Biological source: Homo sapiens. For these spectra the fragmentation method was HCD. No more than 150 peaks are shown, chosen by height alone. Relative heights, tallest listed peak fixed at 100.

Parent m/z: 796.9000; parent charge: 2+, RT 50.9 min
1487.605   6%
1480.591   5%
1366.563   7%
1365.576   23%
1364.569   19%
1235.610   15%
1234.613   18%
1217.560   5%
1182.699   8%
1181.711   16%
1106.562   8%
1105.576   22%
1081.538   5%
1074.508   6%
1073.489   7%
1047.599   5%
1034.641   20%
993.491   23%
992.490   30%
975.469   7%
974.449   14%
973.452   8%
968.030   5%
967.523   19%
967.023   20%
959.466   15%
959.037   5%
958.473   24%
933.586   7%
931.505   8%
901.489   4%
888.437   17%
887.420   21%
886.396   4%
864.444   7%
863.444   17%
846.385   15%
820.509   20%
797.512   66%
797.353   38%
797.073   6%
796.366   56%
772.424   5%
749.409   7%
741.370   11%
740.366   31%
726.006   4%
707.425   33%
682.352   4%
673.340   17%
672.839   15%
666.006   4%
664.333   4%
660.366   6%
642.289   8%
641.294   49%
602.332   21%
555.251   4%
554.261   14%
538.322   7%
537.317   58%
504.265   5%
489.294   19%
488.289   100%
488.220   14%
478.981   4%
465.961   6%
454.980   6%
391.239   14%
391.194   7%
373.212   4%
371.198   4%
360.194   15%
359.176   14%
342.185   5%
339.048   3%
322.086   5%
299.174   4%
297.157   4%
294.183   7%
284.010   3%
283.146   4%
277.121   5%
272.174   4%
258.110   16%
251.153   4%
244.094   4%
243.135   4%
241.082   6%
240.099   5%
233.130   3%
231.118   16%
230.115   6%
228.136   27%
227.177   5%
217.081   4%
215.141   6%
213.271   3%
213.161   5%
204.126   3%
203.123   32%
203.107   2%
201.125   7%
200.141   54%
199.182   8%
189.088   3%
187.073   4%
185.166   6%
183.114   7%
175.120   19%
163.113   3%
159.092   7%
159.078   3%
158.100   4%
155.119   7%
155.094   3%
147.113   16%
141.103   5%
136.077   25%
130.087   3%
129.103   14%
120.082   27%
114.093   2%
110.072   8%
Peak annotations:
m/z 120.082: imm. F
m/z 129.103: y1-H2O
m/z 130.087: y1-NH3
m/z 147.113: y1
m/z 203.123: a2
m/z 204.126: a2 isotope
m/z 231.118: b2
m/z 294.183: y2
m/z 342.185: int(PPF)
m/z 359.176: b3
m/z 391.239: y3
m/z 488.220: b4
m/z 488.289: y4
m/z 489.294: y4 isotope
m/z 602.332: y5
m/z 672.839: y11-H2O++
m/z 673.340: y11-H2O++ isotope
m/z 749.409: y6
m/z 863.444: y7
m/z 864.444: y7 isotope
m/z 973.452: b8-H2O
m/z 975.469: y8-NH3
m/z 992.490: y8
m/z 993.491: y8 isotope
m/z 1105.576: y9
m/z 1234.613: y10
m/z 1235.610: y10 isotope
Plausible peptides:
#1 MVQELENFNPPFK (secure)
PTMs: none | Monoisotopic mass: 1591.7705 Da | Matched intensity: 31% | Species: Homo sapiens | Measured neutral mass: 1591.785 Da | Stretches of unproven order: M1-V2